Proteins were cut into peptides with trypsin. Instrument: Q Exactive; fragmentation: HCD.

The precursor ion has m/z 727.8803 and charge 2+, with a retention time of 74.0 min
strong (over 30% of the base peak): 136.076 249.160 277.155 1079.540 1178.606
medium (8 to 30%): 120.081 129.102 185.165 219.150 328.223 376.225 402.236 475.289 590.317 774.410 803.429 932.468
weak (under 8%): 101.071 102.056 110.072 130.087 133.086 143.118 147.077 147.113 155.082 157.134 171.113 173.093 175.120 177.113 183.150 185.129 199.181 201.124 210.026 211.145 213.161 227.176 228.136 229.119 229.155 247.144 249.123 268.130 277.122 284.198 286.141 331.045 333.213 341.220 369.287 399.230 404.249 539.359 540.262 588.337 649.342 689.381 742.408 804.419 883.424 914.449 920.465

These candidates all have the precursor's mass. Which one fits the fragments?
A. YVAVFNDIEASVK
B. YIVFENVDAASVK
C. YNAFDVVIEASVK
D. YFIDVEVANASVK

B
b and y ions with a match: 3 for A, 12 for B, 3 for C and 3 for D.

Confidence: confident, 99%
Peak annotations: 102.056 imm. E, 120.081 imm. F, 129.102 y1-H2O, 130.087 y1-NH3, 136.076 imm. Y, 147.113 y1, 185.165 int(IV-CO), 213.161 int(IV), 219.150 int(VF-CO), 229.155 y2-NH3, 247.144 int(VF), 249.160 a2, 277.155 b2, 286.141 int(VDA), 333.213 y3, 376.225 b3, 404.249 y4, 475.289 y5, 590.317 y6, 689.381 y7, 803.429 y8, 914.449 y9-H2O, 932.468 y9, 1079.540 y10, 1178.606 y11